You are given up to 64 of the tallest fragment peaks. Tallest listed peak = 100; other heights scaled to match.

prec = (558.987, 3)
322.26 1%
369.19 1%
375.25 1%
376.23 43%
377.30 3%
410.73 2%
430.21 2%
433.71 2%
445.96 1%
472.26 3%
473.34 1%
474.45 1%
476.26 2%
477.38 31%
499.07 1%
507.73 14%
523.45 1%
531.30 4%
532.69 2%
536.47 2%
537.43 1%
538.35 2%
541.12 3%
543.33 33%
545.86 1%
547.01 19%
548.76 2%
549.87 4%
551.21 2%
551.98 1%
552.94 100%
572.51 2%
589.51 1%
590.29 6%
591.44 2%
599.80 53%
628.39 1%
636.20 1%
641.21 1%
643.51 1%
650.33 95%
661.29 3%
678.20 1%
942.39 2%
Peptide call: (tmt)-GADPPEFAALTK(tmt) (prob. 99%)
Calculated mass: 1673.9394 Da
Share of listed intensity explained: 85%
Backbone bonds with an ion: 5 of 11
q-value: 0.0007
Protein match: Liprin-alpha-2 (Ppfia2, Q8BSS9)
Residues: 97-108
Observed mass: 1673.939 Da
Order taken from the database: G1-F7
Peak labels: 376.23 -> y1+, 377.30 -> y1+ isotope, 472.26 -> b7++, 477.38 -> y2+, 507.73 -> b8++, 543.33 -> b9++, 552.94 -> p-H2O+++, 590.29 -> y3+, 591.44 -> y3+ isotope, 599.80 -> b10++, 650.33 -> b11++, 661.29 -> y4+

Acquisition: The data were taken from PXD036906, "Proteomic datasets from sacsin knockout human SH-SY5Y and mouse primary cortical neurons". The sample under study is from Mus musculus. Digestion of the proteins employed trypsin. Fragmentation | CID. MS2 resolution: low (0.5 m/z tolerance).